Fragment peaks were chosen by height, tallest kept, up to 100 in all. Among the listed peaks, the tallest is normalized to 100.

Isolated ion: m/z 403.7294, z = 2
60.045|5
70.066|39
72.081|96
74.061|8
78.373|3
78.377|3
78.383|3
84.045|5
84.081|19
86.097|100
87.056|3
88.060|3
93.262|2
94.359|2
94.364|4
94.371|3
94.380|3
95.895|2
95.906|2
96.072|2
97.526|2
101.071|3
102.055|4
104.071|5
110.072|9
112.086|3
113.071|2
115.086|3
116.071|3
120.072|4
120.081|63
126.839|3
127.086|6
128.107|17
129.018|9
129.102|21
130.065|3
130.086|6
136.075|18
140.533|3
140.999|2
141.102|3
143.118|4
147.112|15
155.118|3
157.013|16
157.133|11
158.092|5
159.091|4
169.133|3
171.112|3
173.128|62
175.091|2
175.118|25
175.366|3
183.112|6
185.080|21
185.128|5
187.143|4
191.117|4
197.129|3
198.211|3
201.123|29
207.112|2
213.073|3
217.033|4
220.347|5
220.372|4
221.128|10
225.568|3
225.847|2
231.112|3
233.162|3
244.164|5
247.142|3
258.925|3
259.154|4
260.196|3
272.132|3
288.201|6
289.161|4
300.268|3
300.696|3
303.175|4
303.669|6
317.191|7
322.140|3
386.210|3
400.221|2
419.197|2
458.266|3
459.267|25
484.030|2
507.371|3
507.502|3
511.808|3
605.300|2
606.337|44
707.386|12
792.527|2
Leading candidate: VTFGLNR 90%
Precursor mass error: -0.5 ppm
Matched intensity: 54%
Backbone bonds with an ion: 5 of 6
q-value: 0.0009
Protein match: Ribosomal RNA processing protein 1 homolog B (RRP1B, Q14684)
Position in protein: 684-690
Protein's organism: Homo sapiens
Measured neutral mass: 805.444 Da
Order not shown by the fragments: G4-L5
Peak assignments:
72.081  imm. V
74.061  imm. T
86.097  imm. L/I
87.056  imm. N
112.086  imm. R-NH3
120.081  imm. F
143.118  GL-CO internal
158.092  y1-NH3
171.112  GL internal
173.128  a2
175.118  y1
183.112  b2-H2O
201.123  b2
272.132  y2-NH3
289.161  y2
303.669  y5^2+
459.267  y4
606.337  y5
707.386  y6

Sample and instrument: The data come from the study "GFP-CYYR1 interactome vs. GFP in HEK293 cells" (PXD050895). The analysed material came from Homo sapiens. Recorded for this sample: strain: HEK293; material: cell lysate; extract: GFP-Trap affinity pull-down. The digest was prepared with trypsin. Note that the data were acquired on Q Exactive HF-X with HCD fragmentation.